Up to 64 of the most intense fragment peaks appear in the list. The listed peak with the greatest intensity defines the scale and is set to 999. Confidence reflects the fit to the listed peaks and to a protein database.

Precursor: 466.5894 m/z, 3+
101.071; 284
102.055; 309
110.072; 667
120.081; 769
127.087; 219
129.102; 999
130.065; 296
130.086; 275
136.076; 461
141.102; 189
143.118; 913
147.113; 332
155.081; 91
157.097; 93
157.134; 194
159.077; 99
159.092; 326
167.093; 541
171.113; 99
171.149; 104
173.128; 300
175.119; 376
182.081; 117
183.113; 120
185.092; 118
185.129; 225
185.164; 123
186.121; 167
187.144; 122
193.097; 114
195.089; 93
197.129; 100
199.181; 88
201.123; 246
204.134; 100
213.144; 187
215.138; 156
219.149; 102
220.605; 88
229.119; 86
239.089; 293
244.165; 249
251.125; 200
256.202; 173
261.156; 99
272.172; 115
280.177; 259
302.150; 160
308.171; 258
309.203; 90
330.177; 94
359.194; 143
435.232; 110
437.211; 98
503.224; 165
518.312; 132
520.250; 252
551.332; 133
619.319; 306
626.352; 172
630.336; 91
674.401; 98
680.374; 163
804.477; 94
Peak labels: 147.11 [y1]; 244.17 [y2]; 551.33 [y5]; 680.37 [y6]; 195.09 [b1]; 520.25 [b4]; 619.32 [b5]; 129.10 [y1-H2O]; 130.09 [y1-NH3]; 435.23 [y4-NH3]; 167.09 [a1]; 308.17 [int VAH]; 437.21 [int EVAH]; 102.06 [imm E]; 110.07 [imm H]
Matches:
- [Carbamidomethyl]-HPDLVVEVAHPK - likely
- H[Carbamidomethyl]PDLVVEVAHPK - long shot
These differ only in where the modification sits.
Observed mass: 1396.746 Da

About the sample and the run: Experimental condition: material: liver. Proteins were proteolysed with trypsin. Fragmentation was done with HCD.